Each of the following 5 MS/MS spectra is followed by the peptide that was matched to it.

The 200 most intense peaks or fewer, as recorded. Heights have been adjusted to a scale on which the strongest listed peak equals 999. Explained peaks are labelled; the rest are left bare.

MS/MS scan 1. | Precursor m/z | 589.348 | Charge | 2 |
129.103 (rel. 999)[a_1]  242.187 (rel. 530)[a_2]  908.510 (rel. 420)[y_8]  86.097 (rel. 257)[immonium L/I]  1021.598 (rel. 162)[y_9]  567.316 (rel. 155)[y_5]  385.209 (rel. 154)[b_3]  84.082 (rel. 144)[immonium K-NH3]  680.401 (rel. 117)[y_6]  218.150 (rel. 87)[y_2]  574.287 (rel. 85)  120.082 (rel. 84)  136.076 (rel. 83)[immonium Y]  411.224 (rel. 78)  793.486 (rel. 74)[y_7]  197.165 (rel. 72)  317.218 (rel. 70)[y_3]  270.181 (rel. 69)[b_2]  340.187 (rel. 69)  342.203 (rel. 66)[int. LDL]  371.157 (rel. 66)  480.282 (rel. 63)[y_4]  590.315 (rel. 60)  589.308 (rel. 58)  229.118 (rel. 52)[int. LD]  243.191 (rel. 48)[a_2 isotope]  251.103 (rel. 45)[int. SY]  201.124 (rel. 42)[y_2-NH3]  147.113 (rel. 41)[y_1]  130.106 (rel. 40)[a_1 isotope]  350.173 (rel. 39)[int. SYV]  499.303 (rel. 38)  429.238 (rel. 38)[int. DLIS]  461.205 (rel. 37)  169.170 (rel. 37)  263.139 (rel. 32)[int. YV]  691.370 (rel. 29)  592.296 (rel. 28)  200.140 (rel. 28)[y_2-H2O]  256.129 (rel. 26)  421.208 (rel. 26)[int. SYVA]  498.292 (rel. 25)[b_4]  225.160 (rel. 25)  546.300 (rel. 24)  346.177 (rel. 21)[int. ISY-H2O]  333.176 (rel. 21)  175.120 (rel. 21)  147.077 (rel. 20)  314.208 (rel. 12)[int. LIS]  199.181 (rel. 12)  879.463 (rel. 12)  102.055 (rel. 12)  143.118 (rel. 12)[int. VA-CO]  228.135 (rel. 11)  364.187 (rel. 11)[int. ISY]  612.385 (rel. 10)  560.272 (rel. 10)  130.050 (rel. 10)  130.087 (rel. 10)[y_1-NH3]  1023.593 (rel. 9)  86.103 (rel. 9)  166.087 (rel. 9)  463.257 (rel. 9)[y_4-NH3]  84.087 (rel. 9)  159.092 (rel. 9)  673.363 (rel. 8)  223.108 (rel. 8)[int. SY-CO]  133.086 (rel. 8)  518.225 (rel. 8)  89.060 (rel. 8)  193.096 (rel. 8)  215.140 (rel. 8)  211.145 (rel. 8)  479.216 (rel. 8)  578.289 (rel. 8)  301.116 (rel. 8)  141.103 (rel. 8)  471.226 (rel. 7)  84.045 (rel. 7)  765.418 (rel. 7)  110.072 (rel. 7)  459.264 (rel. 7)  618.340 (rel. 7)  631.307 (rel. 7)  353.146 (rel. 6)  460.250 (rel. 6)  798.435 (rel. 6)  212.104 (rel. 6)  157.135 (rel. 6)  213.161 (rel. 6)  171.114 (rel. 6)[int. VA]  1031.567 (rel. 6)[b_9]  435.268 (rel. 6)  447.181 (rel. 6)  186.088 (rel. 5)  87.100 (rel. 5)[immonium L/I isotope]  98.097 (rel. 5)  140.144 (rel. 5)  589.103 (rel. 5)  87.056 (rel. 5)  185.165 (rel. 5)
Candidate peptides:
#1 [+57.0215]-VLDLISYVAK: 0.85
Bond coverage: 9 of 9; Source protein: Glyceraldehyde-3-phosphate dehydrogenase (GPD, Q8WZN0); Neutral mass: 1176.681 Da; Order taken from the database: none

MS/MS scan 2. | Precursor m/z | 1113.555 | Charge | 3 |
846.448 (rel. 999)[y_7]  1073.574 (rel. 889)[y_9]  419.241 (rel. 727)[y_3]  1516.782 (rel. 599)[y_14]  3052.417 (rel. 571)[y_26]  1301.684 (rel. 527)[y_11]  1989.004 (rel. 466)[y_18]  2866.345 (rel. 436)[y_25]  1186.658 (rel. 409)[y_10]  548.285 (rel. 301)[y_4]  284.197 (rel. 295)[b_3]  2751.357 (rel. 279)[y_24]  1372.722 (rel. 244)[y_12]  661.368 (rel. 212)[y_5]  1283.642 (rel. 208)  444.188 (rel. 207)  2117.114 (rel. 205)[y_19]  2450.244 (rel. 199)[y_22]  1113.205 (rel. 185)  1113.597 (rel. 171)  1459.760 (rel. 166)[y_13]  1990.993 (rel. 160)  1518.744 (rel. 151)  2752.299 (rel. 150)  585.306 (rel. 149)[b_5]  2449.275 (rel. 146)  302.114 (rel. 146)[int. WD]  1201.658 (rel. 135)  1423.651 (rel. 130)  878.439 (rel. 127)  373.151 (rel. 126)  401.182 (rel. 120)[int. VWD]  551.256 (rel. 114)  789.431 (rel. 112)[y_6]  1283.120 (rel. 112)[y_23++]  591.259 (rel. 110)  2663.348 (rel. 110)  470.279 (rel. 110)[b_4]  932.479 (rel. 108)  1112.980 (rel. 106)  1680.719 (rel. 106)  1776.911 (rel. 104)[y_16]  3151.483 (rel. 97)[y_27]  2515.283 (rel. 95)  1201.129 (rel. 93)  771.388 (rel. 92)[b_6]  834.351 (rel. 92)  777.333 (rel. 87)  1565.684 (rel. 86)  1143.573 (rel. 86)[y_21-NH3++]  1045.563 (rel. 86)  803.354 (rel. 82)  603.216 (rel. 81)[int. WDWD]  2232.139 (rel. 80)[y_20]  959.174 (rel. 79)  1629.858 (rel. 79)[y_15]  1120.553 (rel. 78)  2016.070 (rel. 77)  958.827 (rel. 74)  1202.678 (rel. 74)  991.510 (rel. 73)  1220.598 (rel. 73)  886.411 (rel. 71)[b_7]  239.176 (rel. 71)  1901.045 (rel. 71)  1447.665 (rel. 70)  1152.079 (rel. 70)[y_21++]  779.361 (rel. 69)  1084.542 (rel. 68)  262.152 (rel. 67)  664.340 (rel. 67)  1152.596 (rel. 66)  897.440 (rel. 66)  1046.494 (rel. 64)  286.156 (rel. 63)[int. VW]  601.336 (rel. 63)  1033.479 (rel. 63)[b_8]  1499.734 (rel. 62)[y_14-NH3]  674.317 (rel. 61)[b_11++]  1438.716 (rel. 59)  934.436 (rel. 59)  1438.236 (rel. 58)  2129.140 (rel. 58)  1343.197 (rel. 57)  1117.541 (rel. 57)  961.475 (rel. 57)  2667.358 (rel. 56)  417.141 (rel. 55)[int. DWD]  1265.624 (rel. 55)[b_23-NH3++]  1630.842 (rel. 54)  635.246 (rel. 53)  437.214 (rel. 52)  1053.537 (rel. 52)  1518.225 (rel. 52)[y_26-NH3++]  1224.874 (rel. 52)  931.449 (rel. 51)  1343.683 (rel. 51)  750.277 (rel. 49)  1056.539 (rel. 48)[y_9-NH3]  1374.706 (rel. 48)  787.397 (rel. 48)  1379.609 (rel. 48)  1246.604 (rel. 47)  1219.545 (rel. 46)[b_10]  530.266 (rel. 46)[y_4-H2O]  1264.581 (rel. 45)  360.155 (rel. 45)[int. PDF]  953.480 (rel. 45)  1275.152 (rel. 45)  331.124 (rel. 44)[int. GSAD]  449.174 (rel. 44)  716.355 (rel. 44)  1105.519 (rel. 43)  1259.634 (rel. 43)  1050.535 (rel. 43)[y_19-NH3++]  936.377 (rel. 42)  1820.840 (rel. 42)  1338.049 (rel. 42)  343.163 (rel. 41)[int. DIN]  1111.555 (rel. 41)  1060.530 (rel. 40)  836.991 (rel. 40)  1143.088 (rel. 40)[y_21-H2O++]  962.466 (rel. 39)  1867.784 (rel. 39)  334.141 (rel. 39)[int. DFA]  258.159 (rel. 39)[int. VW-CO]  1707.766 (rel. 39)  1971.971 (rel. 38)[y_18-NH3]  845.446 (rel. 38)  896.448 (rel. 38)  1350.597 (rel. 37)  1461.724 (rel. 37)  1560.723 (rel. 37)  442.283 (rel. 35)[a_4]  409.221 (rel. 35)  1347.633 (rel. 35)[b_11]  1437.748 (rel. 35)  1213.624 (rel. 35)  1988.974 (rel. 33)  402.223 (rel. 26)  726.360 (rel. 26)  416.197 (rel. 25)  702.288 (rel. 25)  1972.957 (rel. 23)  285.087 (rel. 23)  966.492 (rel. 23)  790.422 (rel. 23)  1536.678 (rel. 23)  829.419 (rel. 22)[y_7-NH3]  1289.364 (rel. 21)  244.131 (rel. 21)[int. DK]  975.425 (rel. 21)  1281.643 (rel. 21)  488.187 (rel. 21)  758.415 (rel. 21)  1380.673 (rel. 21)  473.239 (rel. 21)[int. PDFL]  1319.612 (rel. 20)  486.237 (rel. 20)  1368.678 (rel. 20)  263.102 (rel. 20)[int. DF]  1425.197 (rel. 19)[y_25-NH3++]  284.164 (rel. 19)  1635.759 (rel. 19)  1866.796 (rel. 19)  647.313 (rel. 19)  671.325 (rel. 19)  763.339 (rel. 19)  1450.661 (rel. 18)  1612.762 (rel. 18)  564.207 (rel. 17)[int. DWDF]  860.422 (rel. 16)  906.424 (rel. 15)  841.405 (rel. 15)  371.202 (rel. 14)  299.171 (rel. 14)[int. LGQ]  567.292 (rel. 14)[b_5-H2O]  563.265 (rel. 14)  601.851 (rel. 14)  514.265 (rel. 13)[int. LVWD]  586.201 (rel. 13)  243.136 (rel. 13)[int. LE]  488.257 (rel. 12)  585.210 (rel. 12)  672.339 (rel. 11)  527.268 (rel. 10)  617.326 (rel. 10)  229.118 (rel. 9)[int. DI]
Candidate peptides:
#1 ALVWDWDFADKPDFLGSADINLGQLEPFR isolated at M+3: 0.99
Bond coverage: 23 of 28; Source protein: Tricalbin (SMACR_02980, A0A8S8ZX74); Neutral mass: 3337.643 Da (M+3 peak); Order taken from the database: A1-L2, P12-D13, N21-L22, P27-R29

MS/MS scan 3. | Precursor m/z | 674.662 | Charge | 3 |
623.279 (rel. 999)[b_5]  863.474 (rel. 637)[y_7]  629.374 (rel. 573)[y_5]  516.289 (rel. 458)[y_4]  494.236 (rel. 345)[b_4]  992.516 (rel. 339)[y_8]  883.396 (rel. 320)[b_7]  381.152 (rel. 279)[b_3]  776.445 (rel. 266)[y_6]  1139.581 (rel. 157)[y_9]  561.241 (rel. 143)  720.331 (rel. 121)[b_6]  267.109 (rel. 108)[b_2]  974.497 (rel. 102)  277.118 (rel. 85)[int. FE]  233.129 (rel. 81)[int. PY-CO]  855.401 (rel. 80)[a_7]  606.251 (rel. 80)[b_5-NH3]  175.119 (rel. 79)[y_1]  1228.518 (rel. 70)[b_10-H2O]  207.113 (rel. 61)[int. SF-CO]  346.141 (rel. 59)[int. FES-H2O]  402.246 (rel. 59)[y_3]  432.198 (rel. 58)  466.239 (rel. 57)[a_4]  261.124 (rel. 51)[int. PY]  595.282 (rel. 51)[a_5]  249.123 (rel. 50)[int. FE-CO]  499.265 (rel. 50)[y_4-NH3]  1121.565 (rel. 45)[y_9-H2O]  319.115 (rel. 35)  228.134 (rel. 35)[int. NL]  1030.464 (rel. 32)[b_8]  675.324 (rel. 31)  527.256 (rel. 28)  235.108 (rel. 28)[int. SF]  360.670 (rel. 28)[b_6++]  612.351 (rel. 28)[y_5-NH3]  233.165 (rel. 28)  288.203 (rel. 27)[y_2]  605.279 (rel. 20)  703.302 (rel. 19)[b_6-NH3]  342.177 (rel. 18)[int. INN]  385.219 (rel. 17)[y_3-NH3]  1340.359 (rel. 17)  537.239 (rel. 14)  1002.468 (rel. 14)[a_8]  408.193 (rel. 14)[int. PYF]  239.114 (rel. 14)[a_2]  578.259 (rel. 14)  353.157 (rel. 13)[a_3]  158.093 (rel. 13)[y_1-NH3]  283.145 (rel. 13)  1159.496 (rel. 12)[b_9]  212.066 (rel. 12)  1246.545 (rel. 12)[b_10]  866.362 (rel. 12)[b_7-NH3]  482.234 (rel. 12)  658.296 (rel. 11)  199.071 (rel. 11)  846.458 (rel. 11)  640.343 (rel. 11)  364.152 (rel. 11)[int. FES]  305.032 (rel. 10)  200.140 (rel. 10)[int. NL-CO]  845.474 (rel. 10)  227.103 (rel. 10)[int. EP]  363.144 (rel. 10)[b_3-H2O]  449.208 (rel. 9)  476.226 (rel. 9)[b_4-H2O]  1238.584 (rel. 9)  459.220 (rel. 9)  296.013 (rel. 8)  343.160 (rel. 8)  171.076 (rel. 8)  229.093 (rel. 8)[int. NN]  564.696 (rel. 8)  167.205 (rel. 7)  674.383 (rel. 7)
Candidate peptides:
#1 [+27.9949]-THNLEPYFESFINNLR: 0.85
Bond coverage: 14 of 15; Source protein: Keratin, type II cytoskeletal 1 (KRT1, P04264); Neutral mass: 2020.964 Da; Order taken from the database: T1-H2

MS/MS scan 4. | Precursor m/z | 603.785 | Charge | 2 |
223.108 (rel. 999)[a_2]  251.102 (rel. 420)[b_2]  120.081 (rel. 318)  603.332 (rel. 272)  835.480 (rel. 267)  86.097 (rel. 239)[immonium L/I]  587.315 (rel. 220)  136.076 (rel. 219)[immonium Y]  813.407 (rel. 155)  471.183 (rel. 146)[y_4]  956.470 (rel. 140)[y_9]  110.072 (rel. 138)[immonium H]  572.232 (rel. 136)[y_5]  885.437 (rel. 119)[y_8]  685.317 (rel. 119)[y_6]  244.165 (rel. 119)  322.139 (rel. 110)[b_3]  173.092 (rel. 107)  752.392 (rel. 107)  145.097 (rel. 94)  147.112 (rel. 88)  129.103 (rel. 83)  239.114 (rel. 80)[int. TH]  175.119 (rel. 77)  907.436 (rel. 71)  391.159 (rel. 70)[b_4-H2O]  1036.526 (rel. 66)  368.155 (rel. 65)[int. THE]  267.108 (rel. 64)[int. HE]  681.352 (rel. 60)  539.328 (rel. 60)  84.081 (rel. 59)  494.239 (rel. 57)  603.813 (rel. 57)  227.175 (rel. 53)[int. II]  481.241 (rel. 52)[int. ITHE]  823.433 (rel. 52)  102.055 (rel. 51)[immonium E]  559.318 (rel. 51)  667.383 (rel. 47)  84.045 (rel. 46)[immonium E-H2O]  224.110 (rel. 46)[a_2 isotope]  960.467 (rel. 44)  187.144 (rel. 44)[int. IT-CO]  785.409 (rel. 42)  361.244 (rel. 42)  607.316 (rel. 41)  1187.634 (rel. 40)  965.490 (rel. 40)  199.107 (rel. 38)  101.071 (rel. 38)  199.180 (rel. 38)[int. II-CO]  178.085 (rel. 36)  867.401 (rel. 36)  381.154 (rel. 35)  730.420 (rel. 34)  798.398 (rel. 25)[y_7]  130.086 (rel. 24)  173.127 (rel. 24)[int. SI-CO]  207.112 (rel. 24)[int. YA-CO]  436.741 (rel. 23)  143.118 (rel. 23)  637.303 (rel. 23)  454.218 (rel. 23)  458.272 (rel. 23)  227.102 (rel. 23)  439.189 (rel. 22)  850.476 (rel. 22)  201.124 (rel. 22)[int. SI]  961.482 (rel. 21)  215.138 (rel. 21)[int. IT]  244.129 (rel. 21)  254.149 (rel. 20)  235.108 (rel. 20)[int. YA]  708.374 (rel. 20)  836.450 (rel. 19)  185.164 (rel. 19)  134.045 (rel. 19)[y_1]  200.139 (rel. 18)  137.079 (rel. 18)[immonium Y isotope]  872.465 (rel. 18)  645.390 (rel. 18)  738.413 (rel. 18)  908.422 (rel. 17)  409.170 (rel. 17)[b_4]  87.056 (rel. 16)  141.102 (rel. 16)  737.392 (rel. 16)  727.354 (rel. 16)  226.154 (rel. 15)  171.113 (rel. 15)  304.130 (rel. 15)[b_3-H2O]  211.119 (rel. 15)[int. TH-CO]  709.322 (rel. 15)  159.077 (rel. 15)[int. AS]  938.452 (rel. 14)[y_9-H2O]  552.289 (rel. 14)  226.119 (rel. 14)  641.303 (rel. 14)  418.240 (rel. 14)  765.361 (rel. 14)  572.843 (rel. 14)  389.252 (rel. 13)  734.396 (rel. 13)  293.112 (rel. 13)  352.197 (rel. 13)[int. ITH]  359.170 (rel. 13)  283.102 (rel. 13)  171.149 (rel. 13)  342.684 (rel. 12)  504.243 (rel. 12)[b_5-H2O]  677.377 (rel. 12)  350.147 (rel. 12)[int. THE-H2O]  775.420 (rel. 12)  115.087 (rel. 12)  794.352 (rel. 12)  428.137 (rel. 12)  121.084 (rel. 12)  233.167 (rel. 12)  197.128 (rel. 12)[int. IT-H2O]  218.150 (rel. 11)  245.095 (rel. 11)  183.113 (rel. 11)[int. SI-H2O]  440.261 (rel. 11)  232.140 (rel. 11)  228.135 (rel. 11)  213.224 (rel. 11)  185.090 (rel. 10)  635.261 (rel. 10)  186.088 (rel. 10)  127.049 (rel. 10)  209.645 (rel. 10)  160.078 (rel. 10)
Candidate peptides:
#1 SYASIITHEAD: 0.99
Bond coverage: 7 of 10; Source protein: Band 7 domain-containing protein (SMACR_08263, A0A8S8ZQP6); Neutral mass: 1205.555 Da; Peptide ends: one end was not made by the enzyme; Order taken from the database: S1-Y2, H8-A10

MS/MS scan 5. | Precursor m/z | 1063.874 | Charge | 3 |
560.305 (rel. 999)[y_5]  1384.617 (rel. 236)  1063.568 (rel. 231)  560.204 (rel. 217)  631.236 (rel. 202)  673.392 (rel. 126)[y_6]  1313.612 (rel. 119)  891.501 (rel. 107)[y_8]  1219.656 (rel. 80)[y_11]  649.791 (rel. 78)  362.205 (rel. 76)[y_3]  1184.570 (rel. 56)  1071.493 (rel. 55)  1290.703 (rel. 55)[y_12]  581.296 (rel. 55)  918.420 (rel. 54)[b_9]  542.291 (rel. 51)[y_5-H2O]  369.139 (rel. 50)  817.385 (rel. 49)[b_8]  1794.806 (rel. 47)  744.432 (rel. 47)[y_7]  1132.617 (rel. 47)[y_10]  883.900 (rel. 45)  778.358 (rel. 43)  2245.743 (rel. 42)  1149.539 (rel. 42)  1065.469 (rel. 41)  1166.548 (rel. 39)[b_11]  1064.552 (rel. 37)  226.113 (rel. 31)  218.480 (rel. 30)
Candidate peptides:
#1 SGIPSEM[+15.9949]VTFTAGNFASAIASQLFAIPTSQK isolated at M+2: 0.90
Bond coverage: 11 of 30; Source protein: AMP-dependent synthetase/ligase domain-containing protein (SMACR_03238, A0A8S8ZUA7); Neutral mass: 3188.600 Da (M+2 peak); Order taken from the database: S1-V8, F10-T11, A12-I19, Q22-L23, P27-T28, S29-K31

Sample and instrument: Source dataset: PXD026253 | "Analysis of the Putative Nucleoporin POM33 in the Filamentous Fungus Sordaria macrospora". Sample origin: Sordaria macrospora. For digestion, trypsin was used. Mass spectrometer: Q Exactive HF. Fragment peaks have been charge-reduced to 1+ wherever their charge could be determined.